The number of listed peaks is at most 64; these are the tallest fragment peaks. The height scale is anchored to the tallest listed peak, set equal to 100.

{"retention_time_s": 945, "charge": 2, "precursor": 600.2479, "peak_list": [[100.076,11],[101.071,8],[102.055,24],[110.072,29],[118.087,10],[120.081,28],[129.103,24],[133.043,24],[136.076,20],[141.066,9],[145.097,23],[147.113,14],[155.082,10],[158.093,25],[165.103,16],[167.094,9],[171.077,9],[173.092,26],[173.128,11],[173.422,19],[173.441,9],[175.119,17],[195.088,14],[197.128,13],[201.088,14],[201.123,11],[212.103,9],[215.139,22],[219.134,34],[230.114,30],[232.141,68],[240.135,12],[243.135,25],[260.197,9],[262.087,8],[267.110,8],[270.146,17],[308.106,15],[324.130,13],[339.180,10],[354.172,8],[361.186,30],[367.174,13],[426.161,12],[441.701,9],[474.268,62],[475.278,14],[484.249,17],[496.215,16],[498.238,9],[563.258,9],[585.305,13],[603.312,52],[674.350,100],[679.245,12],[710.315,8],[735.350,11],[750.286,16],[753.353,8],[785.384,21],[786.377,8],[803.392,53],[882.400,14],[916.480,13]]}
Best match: FC[Carbamidomethyl]QENAAC[Carbamidomethyl]TV (0.80)
Measured neutral mass: 1198.481 Da
Annotation: y1-H2O 100.076; immonium Q 101.071; immonium E 102.055; y1 118.087; immonium F 120.081; immonium C(cam) 133.043; y2-H2O 201.123; y2 219.134; b2 308.106; b5 679.245; b6 750.286

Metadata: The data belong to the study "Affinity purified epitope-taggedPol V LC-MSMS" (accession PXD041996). Taxonomy: Arabidopsis thaliana. Recorded for this sample: strain: T87 cell line; material: cultured cells; genotype: stably expressing 3xFLAG-10xHis-NRPE1 and GFP; extract: anti-FLAG affinity purified Pol V complex; medium: JPL3 medium. Protein digestion was performed with trypsin. Acquisition: HCD on Q Exactive.